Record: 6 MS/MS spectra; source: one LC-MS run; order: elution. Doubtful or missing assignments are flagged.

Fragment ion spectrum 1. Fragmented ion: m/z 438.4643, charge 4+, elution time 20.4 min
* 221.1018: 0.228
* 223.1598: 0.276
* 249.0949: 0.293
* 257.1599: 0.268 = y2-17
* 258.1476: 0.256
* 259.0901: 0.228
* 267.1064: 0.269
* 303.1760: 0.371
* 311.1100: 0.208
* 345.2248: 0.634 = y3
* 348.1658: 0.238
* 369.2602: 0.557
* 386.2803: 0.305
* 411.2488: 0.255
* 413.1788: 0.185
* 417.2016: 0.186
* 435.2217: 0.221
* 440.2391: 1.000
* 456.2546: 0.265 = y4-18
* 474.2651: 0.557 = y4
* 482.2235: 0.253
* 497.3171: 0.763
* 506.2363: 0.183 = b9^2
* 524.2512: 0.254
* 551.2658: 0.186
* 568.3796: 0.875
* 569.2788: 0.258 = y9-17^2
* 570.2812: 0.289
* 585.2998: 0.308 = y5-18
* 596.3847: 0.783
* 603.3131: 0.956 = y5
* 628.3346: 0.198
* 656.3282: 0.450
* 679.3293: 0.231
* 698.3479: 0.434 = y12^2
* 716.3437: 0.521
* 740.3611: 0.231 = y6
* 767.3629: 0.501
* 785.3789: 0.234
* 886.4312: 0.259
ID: PEEGALREEHEEAVR, highly likely
Error: -0.1 ppm | Share of listed intensity explained: 27% | Specificity: one end was not made by the enzyme | Stretches of unproven order: P1-E3, G4-E9, A13-R15

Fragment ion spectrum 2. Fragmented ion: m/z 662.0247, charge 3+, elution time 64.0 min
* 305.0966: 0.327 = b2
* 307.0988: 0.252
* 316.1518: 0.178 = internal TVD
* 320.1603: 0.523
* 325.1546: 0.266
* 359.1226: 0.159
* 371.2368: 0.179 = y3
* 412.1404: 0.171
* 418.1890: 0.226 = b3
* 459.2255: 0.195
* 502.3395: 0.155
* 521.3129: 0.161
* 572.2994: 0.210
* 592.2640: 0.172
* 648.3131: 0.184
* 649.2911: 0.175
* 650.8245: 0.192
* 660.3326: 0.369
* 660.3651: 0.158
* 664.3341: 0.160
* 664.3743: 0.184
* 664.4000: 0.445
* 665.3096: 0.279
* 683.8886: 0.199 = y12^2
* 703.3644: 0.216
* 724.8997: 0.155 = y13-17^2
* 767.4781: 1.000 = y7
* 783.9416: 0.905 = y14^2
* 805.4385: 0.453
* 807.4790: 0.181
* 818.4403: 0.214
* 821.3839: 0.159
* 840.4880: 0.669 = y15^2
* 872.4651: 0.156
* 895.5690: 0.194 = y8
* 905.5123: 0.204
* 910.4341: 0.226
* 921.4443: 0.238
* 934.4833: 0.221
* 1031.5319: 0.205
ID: [+26.0157]-MM[+15.9949]LTVDENLKPLSVPVR, less likely; alternatively [+26.0157]-M[+15.9949]MLTVDENLKPLSVPVR, less likely
The doubt is over which residue is modified.

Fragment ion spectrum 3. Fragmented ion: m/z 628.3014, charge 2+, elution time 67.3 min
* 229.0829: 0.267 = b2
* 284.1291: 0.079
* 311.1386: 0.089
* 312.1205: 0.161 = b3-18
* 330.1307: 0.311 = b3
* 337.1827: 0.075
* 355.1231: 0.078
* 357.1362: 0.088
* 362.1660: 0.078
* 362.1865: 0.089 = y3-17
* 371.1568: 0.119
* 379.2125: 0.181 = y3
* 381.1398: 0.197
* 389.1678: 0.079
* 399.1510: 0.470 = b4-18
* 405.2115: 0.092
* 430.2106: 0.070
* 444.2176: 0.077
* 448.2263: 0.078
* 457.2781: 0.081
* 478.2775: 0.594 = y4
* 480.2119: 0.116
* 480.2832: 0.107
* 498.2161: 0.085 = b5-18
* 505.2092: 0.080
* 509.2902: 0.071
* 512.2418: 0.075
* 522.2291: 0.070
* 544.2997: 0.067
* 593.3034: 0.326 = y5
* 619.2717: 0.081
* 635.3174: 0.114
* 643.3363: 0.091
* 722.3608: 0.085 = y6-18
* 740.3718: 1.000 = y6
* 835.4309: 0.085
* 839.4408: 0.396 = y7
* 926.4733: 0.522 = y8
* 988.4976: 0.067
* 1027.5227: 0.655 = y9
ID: [+26.0157]-SDTSVFDVFGR, highly likely
Error: +0.1 ppm | Share of listed intensity explained: 69% | Stretches of unproven order: S1-D2, F9-R11

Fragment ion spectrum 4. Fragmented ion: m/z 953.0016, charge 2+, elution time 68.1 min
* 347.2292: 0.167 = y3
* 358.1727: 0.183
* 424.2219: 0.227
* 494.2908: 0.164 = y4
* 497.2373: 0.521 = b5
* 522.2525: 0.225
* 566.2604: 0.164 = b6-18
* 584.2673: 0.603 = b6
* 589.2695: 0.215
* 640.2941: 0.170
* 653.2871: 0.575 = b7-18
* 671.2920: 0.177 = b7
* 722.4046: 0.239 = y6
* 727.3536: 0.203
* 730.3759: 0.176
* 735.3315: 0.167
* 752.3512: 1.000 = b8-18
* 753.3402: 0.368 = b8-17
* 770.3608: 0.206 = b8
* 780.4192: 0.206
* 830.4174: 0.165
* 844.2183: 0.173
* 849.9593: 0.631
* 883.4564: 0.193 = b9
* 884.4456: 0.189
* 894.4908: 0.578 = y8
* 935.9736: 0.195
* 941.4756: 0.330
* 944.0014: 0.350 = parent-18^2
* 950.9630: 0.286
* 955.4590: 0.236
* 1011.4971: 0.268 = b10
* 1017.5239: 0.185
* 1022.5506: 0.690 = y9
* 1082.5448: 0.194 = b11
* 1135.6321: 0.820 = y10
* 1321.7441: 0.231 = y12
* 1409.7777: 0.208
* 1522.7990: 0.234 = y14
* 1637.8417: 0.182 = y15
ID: [+26.0157]-AGIDNSSVLQATDLFISK, highly likely
Error: -0.2 ppm | Share of listed intensity explained: 64% | Stretches of unproven order: A1-I3, D13-L14, I16-K18

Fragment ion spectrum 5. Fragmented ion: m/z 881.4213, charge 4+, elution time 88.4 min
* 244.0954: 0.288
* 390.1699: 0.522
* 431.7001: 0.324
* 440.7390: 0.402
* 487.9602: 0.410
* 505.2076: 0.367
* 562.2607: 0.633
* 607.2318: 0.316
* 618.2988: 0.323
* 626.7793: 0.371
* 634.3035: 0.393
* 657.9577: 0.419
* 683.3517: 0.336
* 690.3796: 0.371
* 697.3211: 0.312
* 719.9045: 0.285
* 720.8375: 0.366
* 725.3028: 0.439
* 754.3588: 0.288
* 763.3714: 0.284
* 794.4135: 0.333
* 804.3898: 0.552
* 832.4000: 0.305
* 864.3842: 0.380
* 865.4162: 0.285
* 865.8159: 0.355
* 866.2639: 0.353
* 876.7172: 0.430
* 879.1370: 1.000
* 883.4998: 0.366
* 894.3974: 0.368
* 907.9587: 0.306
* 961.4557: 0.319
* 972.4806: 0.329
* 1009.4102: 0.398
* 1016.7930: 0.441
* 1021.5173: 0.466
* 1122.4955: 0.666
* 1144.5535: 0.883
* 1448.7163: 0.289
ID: unknown

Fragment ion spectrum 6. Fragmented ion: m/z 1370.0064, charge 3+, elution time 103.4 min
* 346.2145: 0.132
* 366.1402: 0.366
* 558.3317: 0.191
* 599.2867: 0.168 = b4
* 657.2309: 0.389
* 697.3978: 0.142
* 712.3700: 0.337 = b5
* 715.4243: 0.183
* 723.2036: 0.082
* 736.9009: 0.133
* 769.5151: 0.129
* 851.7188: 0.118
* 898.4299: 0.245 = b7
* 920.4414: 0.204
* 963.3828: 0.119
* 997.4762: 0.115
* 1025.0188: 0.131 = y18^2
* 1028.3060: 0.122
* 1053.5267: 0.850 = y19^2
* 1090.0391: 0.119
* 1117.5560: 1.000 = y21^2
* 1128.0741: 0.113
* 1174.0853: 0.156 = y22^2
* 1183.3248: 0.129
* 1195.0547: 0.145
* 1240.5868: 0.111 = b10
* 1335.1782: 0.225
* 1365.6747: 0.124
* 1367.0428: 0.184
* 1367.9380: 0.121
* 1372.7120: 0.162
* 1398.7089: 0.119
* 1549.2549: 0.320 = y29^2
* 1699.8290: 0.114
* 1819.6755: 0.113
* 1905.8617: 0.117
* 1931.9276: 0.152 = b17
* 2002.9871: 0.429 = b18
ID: [+26.0157]-VFYYLGELNDSLSYALGAGPLFDVSEDSDYVHTLLAK, about even

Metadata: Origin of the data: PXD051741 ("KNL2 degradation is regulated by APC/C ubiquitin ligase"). The sample material stems from Arabidopsis thaliana. Digestion protease: trypsin. MS instrument: maXis.